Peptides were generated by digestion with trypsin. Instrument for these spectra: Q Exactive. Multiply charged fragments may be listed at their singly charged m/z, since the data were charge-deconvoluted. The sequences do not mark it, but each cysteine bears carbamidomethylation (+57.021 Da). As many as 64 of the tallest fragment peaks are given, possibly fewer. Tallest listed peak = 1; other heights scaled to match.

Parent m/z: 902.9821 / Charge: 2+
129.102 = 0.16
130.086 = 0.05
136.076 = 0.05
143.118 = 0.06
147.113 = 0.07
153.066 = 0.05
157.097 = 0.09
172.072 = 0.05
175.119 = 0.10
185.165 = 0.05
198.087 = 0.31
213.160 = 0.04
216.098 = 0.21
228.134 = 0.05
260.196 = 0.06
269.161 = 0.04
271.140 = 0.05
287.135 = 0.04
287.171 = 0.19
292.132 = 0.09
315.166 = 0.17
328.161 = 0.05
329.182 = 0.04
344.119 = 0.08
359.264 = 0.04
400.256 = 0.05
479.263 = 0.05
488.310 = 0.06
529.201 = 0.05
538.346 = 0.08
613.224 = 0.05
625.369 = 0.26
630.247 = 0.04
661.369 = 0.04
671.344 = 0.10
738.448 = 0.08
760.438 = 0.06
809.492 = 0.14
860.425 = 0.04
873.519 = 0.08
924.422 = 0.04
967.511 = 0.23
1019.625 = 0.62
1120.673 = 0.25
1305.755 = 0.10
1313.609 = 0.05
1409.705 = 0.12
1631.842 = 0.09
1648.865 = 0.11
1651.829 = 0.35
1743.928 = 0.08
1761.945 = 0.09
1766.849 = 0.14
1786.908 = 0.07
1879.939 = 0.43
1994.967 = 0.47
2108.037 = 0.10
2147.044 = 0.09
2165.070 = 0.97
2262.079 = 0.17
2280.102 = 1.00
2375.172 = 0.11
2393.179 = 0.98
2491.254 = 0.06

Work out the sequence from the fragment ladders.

Precursor m/z 902.9821, charge 2+, neutral mass 1803.950 Da.

Series: y; read from: C-terminus; start: water plus a proton (19.018):
y1 147.113: +128.095 = K
y2 260.196: +113.083 = L/I
y3 359.264: +99.068 = V
y4 488.310: +129.046 = E
y5 625.369: +137.059 = H
y6 738.448: +113.079 = L/I
y7 809.492: +71.044 = A
y9 1019.625: +210.133 = a mass that would fit L/I + P
y10 1120.673: +101.048 = T
y12 1305.755: +185.082 = a mass that would fit A + N, or G + Q
y(n) 1648.865: +343.110 = a gap of unknown composition
Final y -> MH+: 156.09 = a mass that would fit R, or G + V

b series, read from the N-terminus, beginning at a proton (1.007):
b(n) 157.097: +156.090 = a mass that would fit R, or G + V
b(n) 271.140: +114.043 = N
b(n) 328.161: +57.021 = G

From b 328.161, y 1305.755 and the neutral mass: 172.05 = a mass that would fit D + G

These singly charged ions give only part of the sequence: <156.090>NG<172.05><185.082>T<210.133>ALHEVLK. Any L could be I.

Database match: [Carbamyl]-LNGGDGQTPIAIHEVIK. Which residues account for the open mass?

Gap 156.090 -> [Carbamyl]-L (156.090)
Gap 172.05 -> GD (172.048)
Gap 185.082 -> GQ (185.080)
Gap 210.133 -> PI (210.137)
The whole peptide comes to 1803.948 Da, against 1803.950 measured.

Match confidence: 90%
Peak identities:
* 129.102 = a1
* 130.086 = y1-NH3
* 147.113 = y1
* 157.097 = b1
* 260.196 = y2
* 271.140 = b2
* 287.135 = GQT internal
* 328.161 = b3
* 344.119 = NGGD internal
* 359.264 = y3
* 479.263 = IHEV internal
* 488.310 = y4
* 625.369 = y5
* 661.369 = PIAIHE internal
* 738.448 = y6
* 809.492 = y7
* 1019.625 = y9
* 1120.673 = y10
* 1305.755 = y12
* 1631.842 = y16-NH3
* 1648.865 = y16